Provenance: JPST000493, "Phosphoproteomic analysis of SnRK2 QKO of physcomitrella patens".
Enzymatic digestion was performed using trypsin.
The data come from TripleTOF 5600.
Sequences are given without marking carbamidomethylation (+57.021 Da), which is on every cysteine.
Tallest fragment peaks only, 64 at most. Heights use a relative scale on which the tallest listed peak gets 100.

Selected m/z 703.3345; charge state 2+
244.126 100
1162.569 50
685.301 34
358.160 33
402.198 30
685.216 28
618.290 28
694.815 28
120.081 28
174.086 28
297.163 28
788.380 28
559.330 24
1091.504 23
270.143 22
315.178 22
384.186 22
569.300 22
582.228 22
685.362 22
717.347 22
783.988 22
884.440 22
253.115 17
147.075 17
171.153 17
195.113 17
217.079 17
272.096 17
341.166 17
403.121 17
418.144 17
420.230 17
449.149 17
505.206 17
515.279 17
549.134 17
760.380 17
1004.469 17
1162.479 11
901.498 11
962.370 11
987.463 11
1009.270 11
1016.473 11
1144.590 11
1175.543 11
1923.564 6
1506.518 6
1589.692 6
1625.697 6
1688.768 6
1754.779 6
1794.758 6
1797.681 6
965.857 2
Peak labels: 147.075 y1, 244.126 y2, 505.206 y4, 618.290 y5, 1004.469 y9, 1091.504 y10, 402.198 b4, 515.279 b5, 717.347 b7, 788.380 b8, 987.463 y9-NH3, 384.186 b4-H2O, 884.440 b9-NH3, 174.086 a2, 760.380 a8, 694.815 parent-NH3 2+
Peptide call: NSLSLSDALM(+15.99)NPQ
Confidence: almost certain
Calculated monoisotopic mass: 1404.6555 Da
Precursor mass error: -0.7 ppm
Matched intensity: 39%
Neutral mass: 1404.654 Da